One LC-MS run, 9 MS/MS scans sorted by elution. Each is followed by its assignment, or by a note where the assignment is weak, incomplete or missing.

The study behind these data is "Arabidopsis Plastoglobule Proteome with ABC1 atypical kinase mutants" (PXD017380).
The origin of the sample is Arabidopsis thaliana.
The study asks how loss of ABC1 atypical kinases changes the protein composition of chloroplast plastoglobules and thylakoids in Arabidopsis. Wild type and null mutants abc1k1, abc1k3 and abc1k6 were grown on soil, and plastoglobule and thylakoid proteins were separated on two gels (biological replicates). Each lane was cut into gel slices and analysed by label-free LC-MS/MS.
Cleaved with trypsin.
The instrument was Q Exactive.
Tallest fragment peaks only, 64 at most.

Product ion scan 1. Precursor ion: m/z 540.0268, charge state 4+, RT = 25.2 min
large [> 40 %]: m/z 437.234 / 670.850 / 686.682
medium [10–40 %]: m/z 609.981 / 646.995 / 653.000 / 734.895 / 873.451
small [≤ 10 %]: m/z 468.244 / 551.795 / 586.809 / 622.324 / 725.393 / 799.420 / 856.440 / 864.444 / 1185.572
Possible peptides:
1) VTETEEKPAALDPSSEAARR [0.90]
Fragment assignments: 437.234 -> y8^2+, 468.244 -> PAALD internal, 586.809 -> y11^2+, 609.981 -> y17^3+, 622.324 -> y12^2+, 653.000 -> y18^3+, 670.850 -> y13^2+, 686.682 -> y19^3+, 734.895 -> y14^2+, 799.420 -> y15^2+, 856.440 -> y8-NH3, 873.451 -> y8

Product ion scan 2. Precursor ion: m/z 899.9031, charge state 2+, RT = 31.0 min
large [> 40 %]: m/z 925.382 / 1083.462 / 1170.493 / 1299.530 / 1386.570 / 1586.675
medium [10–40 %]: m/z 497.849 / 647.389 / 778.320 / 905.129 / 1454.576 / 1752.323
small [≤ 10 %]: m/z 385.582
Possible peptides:
1) VLAESESSAFE(+14.02)DQC(+57.02)GR [0.20]
2) VLAESESSAFED(+14.02)QC(+57.02)GR [0.15]
The fragments leave the site open.
Fragment assignments, assuming the first: 778.320 -> y6, 925.382 -> y7, 1083.462 -> y9, 1170.493 -> y10, 1299.530 -> y11, 1386.570 -> y12

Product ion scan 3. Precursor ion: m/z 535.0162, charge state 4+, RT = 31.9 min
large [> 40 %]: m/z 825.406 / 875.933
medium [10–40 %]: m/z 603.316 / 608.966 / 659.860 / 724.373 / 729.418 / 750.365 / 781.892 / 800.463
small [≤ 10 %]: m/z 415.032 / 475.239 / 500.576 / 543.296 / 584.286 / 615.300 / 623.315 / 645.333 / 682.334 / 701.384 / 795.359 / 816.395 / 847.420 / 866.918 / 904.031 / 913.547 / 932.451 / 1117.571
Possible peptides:
1) AVSETSDELAK(+57.02)WYGPDRR [0.40]
Fragment assignments: 475.239 -> y7^2+, 543.296 -> y4, 584.286 -> y14^3+, 603.316 -> y9^2+, 659.860 -> y10^2+, 724.373 -> y11^2+, 781.892 -> y12^2+, 816.395 -> y13-H2O^2+, 825.406 -> y13^2+, 866.918 -> y14-H2O^2+, 875.933 -> y14^2+, 932.451 -> y7-NH3, 1117.571 -> y8-NH3

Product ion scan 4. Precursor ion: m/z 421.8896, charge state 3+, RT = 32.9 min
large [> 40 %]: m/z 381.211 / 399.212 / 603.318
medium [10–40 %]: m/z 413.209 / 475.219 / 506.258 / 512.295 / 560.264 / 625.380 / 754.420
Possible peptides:
1) YQAFELIH(+15.99)AR [0.40]
Fragment assignments: 399.212 -> y3, 512.295 -> y4, 625.380 -> y5, 754.420 -> y6

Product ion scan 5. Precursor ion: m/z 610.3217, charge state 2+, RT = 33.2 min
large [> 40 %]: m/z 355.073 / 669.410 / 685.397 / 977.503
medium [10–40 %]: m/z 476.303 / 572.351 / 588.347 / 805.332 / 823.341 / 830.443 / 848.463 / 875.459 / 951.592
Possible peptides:
1) EIEYP(+15.99)GQVLR [0.35]
Fragment assignments: 572.351 -> y5, 685.397 -> y6, 848.463 -> y7, 977.503 -> y8

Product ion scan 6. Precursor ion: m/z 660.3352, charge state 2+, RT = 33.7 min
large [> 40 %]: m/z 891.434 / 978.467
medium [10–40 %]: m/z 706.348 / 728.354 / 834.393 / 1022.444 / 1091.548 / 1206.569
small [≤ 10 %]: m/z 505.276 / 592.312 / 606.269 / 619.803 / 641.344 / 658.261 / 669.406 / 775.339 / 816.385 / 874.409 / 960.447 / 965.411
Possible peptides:
1) IDISGQNSW(+15.99)VGK [0.70]
Fragment assignments: 505.276 -> y4, 592.312 -> y5, 706.348 -> y6, 728.354 -> b7, 816.385 -> y7-H2O, 874.409 -> y8-NH3, 891.434 -> y8, 960.447 -> y9-H2O, 978.467 -> y9, 1091.548 -> y10, 1206.569 -> y11

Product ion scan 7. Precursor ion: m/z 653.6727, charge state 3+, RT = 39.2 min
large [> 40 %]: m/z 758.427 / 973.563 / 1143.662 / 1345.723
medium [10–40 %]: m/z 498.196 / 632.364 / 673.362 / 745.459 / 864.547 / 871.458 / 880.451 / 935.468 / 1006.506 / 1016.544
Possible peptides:
1) AENEGLSDGLS(+27.99)LIEEVKK [0.40]
Fragment assignments: 632.364 -> y5, 673.362 -> y12^2+, 745.459 -> y6, 758.427 -> y14^2+, 871.458 -> y16-NH3^2+, 935.468 -> y17-H2O^2+, 973.563 -> y8, 1143.662 -> y10, 1345.723 -> y12

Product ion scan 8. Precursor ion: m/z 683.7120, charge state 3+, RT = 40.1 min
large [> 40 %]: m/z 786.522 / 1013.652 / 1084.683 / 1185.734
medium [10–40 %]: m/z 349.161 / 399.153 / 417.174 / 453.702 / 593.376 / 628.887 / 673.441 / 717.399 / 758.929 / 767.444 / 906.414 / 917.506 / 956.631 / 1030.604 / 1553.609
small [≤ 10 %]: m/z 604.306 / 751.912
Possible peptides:
1) SNNTVYNATAGGIISK(+57.02)ILR [0.70]
Fragment assignments: 417.174 -> b4, 593.376 -> y11^2+, 628.887 -> y12^2+, 673.441 -> y5, 758.929 -> y14-NH3^2+, 767.444 -> y14^2+, 786.522 -> y6, 956.631 -> y8, 1013.652 -> y9, 1084.683 -> y10, 1185.734 -> y11

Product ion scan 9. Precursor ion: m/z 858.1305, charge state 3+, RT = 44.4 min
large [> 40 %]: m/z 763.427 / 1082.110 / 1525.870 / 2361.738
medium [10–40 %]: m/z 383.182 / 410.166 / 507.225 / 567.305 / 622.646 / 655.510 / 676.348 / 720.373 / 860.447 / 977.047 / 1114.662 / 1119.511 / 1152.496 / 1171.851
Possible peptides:
1) FFDPLGLAADPEK(+57.02)TAQLQLAEIK [0.35]
2) FFDPLGLAADPE(+57.02)KTAQLQLAEIK [0.05]
The fragments leave the site open.
Fragment assignments, assuming the first: 410.166 -> b3, 507.225 -> b4, 763.427 -> y13^2+, 977.047 -> y18^2+, 1082.110 -> y20^2+, 1114.662 -> y10, 1525.870 -> y13